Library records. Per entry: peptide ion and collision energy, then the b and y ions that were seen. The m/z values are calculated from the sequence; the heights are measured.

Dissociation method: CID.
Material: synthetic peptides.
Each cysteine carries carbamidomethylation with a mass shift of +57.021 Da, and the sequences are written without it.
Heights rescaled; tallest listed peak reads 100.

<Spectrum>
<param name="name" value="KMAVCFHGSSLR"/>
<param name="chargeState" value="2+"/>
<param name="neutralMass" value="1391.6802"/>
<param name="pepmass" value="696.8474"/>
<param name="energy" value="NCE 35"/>
<m_z>260.143 288.203 328.677 331.180 375.235 402.212 430.248 437.707 462.267 482.227 519.289 531.761 553.250 567.280 590.279 609.792 632.800 656.347 737.347 803.416 874.406 931.428 963.447 1018.460 1062.515 1133.552 1218.576 1264.593</m_z>
<h>2.5 2.5 1.3 6.3 3.8 3.8 10.1 2.5 59.5 16.5 44.3 19.0 5.1 34.2 8.9 3.8 100.0 46.8 10.1 36.7 22.8 6.3 83.5 3.8 27.9 35.4 8.9 13.9</h>
<label>"b2" "y2" "y6²⁺" "b3" "y3" "y7²⁺" "b4" "b7²⁺" "y4" "y8²⁺" "y5" "y9²⁺" "b10²⁺" "y10²⁺" "b5" "b11²⁺" "y11²⁺" "y6" "b6" "y7" "b7" "b8" "y8" "b9" "y9" "y10" "b11" "y11"</label>
</Spectrum>

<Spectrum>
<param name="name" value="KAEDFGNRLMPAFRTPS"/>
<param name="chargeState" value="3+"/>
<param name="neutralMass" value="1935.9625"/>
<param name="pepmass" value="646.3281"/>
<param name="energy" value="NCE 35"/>
<m_z>329.182 388.208 444.209 459.725 460.251 516.267 581.787 588.321 591.277 607.320 630.314 665.832 673.854 678.357 739.366 747.388 762.342 775.410 804.901 817.417 867.941 869.422 904.941 906.450 916.467 1019.534 1162.567</m_z>
<h>2.0 8.0 8.0 3.0 2.0 4.0 23.0 3.0 2.0 5.0 3.0 2.0 11.0 4.0 3.0 60.0 1.0 34.0 26.0 4.0 3.0 48.0 100.0 40.0 4.0 2.0 3.0</h>
<label>"b3" "y7²⁺" "b4" "b8²⁺" "y4" "b9²⁺" "b10²⁺" "y10²⁺" "b5" "y5" "b11²⁺" "b12²⁺" "y12²⁺" "y6" "b13²⁺" "y13²⁺" "b7" "y7" "y14²⁺" "b14²⁺" "b15²⁺" "y15²⁺" "y16²⁺" "y8" "b16²⁺" "y9" "b10"</label>
</Spectrum>

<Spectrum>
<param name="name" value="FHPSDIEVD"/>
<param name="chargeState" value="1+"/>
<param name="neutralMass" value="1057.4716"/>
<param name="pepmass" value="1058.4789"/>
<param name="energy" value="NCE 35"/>
<m_z>584.246 697.330 774.352 826.373 911.411 925.441</m_z>
<h>6.0 26.0 85.0 39.0 7.0 100.0</h>
<label>"b5" "b6" "y7" "b7" "y8" "b8"</label>
</Spectrum>